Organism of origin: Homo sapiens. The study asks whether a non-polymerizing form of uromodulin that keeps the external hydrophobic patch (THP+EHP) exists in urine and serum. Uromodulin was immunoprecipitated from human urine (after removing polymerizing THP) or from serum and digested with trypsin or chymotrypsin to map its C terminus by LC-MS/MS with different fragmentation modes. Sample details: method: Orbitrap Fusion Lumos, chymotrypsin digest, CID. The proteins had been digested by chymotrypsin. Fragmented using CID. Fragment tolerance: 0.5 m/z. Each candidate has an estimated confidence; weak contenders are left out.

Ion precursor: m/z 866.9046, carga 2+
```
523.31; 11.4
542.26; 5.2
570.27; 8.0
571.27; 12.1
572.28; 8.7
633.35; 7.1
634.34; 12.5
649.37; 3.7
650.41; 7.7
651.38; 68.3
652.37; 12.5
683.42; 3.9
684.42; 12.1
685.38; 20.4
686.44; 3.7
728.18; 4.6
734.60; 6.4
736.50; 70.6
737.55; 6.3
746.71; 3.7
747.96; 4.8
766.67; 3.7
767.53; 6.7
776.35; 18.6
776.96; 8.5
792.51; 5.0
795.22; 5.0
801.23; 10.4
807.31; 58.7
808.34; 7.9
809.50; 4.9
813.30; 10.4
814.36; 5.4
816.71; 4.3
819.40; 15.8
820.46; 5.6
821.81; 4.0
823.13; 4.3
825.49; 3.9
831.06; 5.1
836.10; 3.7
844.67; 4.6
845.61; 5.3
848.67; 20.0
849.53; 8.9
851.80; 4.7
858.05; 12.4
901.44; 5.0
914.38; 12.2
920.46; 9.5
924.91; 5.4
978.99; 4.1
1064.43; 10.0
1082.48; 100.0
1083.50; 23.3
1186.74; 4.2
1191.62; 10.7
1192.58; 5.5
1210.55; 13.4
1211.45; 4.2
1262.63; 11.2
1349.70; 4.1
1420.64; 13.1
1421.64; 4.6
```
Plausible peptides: {"GAPSPLQPATGDVASDSY": "99%"}
Modified residues: none; Elemental formula: C74H113N19O29; Calculated mass: 1731.7952 Da; Mass error: -0.3 ppm; Bonds covered: 8 of 17; Source protein: Klotho (KL, Q9UEF7); Organism: Homo sapiens; Observed mass: 1731.795 Da; Order not shown by the fragments: G1-S4, P5-L6, P8-A9, G11-V13, D16-Y18
Peak labels: {"b6": 523.31, "y5": 542.26, "b7-H2O": 633.35, "b7-NH3": 634.34, "b7": 651.38, "b7 M+1": 652.37, "y8": 813.30, "y8 M+1": 814.36, "b9": 819.40, "b9 M+1": 820.46, "p-H2O++": 858.05, "y9": 914.38, "b10": 920.46, "y11-H2O": 1064.43, "y11": 1082.48, "y11 M+1": 1083.50, "b13": 1191.62, "y12": 1210.55, "y12 M+1": 1211.45, "b14": 1262.63, "b15": 1349.70, "y14": 1420.64, "y14 M+1": 1421.64}